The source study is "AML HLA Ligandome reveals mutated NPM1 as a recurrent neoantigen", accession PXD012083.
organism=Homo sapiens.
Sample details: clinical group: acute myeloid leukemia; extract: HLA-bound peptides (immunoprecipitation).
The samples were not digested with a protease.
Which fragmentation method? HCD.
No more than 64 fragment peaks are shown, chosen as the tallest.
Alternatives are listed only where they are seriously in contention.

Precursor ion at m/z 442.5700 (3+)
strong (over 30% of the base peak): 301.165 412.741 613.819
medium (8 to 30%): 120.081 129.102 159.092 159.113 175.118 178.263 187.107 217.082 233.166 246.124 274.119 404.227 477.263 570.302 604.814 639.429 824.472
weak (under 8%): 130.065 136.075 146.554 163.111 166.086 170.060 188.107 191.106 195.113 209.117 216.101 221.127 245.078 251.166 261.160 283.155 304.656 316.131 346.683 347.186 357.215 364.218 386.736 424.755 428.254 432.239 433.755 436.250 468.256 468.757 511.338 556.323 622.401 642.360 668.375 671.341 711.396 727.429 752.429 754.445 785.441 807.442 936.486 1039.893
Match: VSWEPPERLGR
Assignment confidence: high, 99%
Formula: C59H92N18O17 | Precursor mass error: -0.5 ppm | Matched intensity: 54% | Bond coverage: 7 of 10 | Protein: Myosin-binding protein H (MYBPH, Q13203) | Position in protein: 89-99 | Organism: Homo sapiens | Observed mass: 1324.688 Da | Stretches of unproven order: P6-E7, R8-G10
Fragment annotation:
412.741	y7++
613.819	y10++
570.302	y9++
159.092	imm W
404.227	y7-NH3++
477.263	y8++
159.113	a2
187.107	b2
824.472	y7
274.119	int(SW)
175.118	y1
246.124	int(SW-CO)
604.814	y10-H2O++
807.442	y7-NH3
468.757	y8-NH3++
468.256	y8-H2O++
364.218	y6++
316.131	int(WE)
727.429	y6
936.486	y8-NH3
195.113	int(PP)
251.166	y4++